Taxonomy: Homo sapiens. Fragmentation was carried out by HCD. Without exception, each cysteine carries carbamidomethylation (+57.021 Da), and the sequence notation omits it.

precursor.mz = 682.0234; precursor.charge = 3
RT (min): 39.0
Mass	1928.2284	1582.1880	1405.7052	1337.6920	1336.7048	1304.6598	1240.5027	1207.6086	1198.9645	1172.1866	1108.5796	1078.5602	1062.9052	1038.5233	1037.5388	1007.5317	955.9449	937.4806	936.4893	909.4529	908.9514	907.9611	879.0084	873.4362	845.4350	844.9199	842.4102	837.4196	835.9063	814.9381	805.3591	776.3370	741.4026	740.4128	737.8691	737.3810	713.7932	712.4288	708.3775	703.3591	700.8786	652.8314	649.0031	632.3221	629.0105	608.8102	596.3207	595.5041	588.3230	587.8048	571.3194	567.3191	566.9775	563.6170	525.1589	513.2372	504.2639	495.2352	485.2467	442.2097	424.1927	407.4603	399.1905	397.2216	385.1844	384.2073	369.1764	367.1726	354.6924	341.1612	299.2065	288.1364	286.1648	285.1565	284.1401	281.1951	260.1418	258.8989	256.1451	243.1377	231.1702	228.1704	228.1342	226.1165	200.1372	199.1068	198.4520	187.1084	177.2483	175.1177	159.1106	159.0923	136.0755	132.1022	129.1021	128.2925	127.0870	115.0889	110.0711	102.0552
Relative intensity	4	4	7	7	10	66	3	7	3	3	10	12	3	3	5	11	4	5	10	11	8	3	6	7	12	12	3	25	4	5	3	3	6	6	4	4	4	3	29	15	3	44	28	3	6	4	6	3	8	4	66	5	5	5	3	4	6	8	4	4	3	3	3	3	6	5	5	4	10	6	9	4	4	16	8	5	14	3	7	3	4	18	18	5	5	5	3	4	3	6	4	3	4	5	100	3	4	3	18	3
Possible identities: {"VKAGPWTPEAAVEHPEAVR": 0.99}
Elemental formula: C92H142N26O27; Precursor error: -2.6 ppm; Backbone bonds with an ion: 14 of 18; From protein: Betaine--homocysteine S-methyltransferase 1 (BHMT, Q93088); Neutral mass: 2043.048 Da
Fragment matches: 102.0552 = immonium E, 110.0711 = immonium H, 159.0923 = immonium W, 175.1177 = y1, 199.1068 = TP internal, 200.1372 = KA internal, 226.1165 = AGP internal, 228.1704 = b2, 256.1451 = PW-CO internal, 281.1951 = b3-H2O, 284.1401 = PW internal, 286.1648 = y5^2, 288.1364 = WT internal, 299.2065 = b3, 341.1612 = GPW internal, 354.6924 = y6^2, 369.1764 = PEAA internal, 385.1844 = PWT internal, 442.2097 = GPWT internal, 504.2639 = y9^2, 571.3194 = y5, 649.0031 = y18^3, 652.8314 = y12^2, 703.3591 = y13^2, 708.3775 = y6, 737.3810 = b14^2, 740.4128 = b7, 835.9063 = y15-H2O^2, 837.4196 = y7, 844.9199 = y15^2, 873.4362 = y16^2, 908.9514 = y17^2, 909.4529 = y17^2 isotope, 936.4893 = y8, 1007.5317 = y9, 1037.5388 = b10, 1078.5602 = y10, 1108.5796 = b11, 1207.6086 = y11, 1304.6598 = y12, 1336.7048 = b13, 1405.7052 = y13